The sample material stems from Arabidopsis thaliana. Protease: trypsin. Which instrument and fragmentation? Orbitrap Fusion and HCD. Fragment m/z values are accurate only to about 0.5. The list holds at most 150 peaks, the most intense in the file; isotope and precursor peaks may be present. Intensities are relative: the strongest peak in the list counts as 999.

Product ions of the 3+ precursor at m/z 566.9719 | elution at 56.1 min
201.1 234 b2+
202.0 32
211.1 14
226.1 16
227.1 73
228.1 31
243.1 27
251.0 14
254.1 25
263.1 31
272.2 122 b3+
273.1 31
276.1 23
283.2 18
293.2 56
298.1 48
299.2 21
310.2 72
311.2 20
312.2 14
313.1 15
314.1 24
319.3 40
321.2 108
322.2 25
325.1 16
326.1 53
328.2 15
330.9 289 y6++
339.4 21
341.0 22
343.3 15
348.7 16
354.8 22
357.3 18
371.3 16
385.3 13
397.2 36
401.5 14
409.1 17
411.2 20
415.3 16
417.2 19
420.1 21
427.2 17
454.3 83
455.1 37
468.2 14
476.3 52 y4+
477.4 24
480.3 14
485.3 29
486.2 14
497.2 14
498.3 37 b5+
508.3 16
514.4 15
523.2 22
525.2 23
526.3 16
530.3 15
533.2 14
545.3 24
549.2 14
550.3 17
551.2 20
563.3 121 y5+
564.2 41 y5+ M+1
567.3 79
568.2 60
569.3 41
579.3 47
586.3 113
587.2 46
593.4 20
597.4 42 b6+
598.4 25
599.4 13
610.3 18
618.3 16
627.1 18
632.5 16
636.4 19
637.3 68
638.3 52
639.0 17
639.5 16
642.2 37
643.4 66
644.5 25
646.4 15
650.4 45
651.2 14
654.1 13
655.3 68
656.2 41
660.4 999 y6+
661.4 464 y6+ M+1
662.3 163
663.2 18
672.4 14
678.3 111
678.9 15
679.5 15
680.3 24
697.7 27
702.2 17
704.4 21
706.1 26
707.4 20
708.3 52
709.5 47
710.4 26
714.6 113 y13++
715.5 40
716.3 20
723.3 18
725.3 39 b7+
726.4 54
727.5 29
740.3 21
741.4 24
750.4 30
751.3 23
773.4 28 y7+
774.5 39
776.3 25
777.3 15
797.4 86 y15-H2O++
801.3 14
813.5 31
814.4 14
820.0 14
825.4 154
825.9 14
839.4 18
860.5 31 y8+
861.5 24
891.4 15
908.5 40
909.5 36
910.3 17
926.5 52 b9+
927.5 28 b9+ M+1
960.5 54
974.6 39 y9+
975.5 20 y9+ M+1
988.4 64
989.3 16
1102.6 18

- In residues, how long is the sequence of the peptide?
  16 residues in total.

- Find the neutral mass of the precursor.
  First m/z − 1.00728, then × 3: 1697.894 Da.

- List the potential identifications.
  SLAPEVQNSIPSSLTR (confident, 99%)

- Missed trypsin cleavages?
  No site was missed.

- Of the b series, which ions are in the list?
  b2, b3, b5, b6, b7 and b9.

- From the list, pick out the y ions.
  y4, y5, y6, y7, y8, y9 and y13.